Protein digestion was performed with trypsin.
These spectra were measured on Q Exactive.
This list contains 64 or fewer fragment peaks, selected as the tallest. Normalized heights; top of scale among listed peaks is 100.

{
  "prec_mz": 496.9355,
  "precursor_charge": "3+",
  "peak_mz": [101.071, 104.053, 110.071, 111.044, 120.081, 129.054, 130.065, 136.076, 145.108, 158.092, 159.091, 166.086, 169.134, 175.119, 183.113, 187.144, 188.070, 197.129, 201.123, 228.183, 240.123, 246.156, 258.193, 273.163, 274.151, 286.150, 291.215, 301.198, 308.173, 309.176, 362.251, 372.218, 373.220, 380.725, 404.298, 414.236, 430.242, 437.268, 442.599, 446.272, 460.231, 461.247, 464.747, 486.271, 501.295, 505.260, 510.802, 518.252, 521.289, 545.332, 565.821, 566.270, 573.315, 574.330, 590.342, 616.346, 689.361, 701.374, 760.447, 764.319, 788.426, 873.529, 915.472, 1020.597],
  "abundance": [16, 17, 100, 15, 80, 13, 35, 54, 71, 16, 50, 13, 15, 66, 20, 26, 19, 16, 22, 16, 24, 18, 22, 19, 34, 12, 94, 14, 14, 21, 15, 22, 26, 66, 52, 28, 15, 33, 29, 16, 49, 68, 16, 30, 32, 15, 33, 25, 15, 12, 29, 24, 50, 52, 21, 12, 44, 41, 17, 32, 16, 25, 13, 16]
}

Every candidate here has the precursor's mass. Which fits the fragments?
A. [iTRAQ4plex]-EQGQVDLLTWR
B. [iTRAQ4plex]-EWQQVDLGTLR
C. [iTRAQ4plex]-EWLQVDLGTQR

Chosen: C ([iTRAQ4plex]-EWLQVDLGTQR).

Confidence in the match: 99%
Peaks accounted for:
ion	m/z
y(1) +R	175.12
y(4) +GTQ	461.25
y(5) +L	574.33
y(6) +D	689.36
y(7) +V	788.43
b(1) +[iTRAQ4plex]-E	274.15
b(2) +W	460.23
b(3) +L	573.32
b(4) +Q	701.37
b(6) +VD	915.47
y(1)-NH3	158.09
y(2)-NH3	286.15
a(1)	246.16
immonium Q	101.07
immonium W	159.09
intact tag	145.11